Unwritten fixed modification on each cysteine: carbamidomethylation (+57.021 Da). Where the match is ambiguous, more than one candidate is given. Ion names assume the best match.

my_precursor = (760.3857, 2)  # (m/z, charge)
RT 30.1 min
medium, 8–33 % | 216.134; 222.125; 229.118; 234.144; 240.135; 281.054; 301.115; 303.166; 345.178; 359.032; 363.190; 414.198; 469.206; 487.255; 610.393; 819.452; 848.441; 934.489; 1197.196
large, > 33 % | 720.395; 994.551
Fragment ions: 234.144 (y2 +SK), 363.190 (y3 +E), 720.395 (y6 +PFI), 819.452 (y7 +V), 934.489 (y8 +D), 216.134 (y2-H2O), 345.178 (y3-H2O), 240.135 (b2-H2O), 469.206 (b4-H2O), 487.255 (PFIE internal)
Peptide call: EKNDVDVPFIESK
Estimated confidence: 90%
Mods: none | Formula: C67H106N16O24 | Calculated monoisotopic mass: 1518.7566 Da | Matched intensity: 45% | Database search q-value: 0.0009 | Precursor neutral mass: 1518.757 Da | Order taken from the database: E1-V5, P8-I10, S12-K13

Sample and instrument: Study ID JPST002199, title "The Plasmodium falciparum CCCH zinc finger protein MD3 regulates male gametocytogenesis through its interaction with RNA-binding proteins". Proteolytic enzyme: trypsin. Acquired with HCD fragmentation.